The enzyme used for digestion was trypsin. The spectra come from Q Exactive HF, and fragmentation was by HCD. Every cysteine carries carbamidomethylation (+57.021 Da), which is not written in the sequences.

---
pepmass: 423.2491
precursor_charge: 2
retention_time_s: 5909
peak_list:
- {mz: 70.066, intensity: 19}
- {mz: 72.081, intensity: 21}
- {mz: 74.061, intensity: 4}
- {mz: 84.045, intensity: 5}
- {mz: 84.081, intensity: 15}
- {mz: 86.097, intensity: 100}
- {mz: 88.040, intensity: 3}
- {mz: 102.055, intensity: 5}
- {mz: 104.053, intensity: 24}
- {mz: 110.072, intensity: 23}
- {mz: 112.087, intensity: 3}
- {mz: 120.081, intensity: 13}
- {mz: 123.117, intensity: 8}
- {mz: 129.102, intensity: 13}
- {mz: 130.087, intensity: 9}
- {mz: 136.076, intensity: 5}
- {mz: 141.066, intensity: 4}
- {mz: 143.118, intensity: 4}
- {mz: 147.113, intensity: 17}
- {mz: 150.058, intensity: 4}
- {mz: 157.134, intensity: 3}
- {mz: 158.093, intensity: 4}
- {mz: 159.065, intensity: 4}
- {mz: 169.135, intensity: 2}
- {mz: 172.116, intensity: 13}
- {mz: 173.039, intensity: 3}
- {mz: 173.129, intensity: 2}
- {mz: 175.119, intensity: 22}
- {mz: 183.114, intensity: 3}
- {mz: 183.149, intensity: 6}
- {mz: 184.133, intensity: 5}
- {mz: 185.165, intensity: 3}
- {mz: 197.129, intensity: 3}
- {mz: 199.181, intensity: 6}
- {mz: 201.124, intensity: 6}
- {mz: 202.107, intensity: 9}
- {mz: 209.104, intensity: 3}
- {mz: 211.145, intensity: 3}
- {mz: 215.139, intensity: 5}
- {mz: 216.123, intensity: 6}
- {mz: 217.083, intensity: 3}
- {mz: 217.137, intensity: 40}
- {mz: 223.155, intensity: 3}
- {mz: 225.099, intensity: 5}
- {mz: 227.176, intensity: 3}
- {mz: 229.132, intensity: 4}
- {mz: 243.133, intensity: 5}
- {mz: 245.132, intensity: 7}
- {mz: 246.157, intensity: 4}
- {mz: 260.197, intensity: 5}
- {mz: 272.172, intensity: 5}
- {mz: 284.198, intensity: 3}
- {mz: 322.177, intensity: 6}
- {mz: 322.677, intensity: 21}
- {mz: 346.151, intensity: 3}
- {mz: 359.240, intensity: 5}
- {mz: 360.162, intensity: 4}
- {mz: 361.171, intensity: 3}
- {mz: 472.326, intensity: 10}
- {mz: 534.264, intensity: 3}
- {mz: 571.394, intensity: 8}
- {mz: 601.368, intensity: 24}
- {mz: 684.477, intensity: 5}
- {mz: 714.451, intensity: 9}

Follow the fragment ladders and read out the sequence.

With m/z 423.2491 and charge 2+, the precursor has a neutral mass of 844.484 Da.

The y-ion series, read from the C-terminus, with a start of 19.018 (water plus a proton):
y1 175.119: +156.101 = R
y2 246.157: +71.038 = A
y3 359.240: +113.083 = L/I
y4 472.326: +113.086 = L/I
y5 601.368: +129.042 = E
y6 714.451: +113.083 = L/I
Step from the final y ion to the whole peptide (MH+): 131.04 = M

MLELLAR matches; calculated mass 844.484 Da. The ladders do not distinguish L from I.

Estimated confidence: very high, 99%
Fragment assignments: E-18 immonium at 84.05 | L/I immonium at 86.10 | E immonium at 102.06 | M immonium at 104.05 | R-17 immonium at 112.09 | y1-17 at 158.09 | y1 at 175.12 | internal LL-28 at 199.18 | internal LE-28 at 215.14 | a2 at 217.14 | internal LL at 227.18 | y2-17 at 229.13 | internal LE at 243.13 | b2 at 245.13 | y2 at 246.16 | y3 at 359.24 | y4 at 472.33 | y5 at 601.37 | y6 at 714.45